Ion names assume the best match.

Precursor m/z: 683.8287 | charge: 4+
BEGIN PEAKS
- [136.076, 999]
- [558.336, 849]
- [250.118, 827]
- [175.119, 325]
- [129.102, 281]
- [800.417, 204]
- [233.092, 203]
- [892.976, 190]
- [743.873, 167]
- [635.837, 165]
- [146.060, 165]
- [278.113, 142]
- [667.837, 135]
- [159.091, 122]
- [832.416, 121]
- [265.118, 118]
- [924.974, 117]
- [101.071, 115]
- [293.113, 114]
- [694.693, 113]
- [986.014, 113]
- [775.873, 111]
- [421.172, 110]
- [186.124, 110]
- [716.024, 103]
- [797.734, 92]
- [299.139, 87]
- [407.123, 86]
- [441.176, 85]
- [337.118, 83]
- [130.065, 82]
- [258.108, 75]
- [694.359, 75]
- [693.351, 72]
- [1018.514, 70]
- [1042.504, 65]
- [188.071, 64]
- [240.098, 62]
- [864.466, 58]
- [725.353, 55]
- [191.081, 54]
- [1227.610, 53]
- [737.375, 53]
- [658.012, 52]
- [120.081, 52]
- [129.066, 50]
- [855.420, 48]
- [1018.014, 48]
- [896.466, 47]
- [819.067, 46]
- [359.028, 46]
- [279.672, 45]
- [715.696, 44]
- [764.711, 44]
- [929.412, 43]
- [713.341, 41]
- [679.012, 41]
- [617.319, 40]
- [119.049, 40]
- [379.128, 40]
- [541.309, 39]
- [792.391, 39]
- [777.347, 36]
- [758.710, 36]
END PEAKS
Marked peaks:
- 101.071: Q immonium
- 136.076: Y immonium
- 159.091: W immonium
- 175.119: y1
- 186.124: internal-GK
- 240.098: internal-EQ-H2O
- 250.118: a2
- 258.108: internal-EQ
- 265.118: internal-YE-CO
- 278.113: b2
- 279.672: y5++
- 293.113: internal-YE
- 421.172: internal-YEQ
- 441.176: b3
- 541.309: y5-NH3
- 558.336: y5
- 635.837: y11-CH4SO++
- 667.837: y11++
- 679.012: y17+++
- 693.351: y12-CH4SO++
- 725.353: y12++
- 743.873: y13-CH4SO++
- 764.711: y19+++
- 775.873: y13++
- 800.417: y14-CH4SO++
- 819.067: y20+++
- 832.416: y14++
- 864.466: y15-CH4SO++
- 892.976: y16-CH4SO++
- 896.466: y15++
- 924.974: y16++
- 986.014: y17-CH4SO++
- 1018.014: y17++
- 1018.514: y17++ M+1
Ranking:
* NYYEQWGKLTDC[+57.0215]VVM[+15.9949]RDPASKR [99%]
Chemical formula: C118H182N34O37S2
Calculated mass: 2731.2847 Da
Share of listed intensity explained: 72%
Bonds covered: 11 of 21
Observed mass: 2731.286 Da
Stretches of unproven order: N1-Y2, E4-Q5, C12-D17, P18-K21

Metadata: Species sampled: Homo sapiens. Sample details: material: peripheral blood mononuclear cells; treatment: inflammatory stimulation; extract: nuclear proteins; method: Q Exactive LC-MS/MS. Digestion was done with trypsin. Fragmentation method: HCD.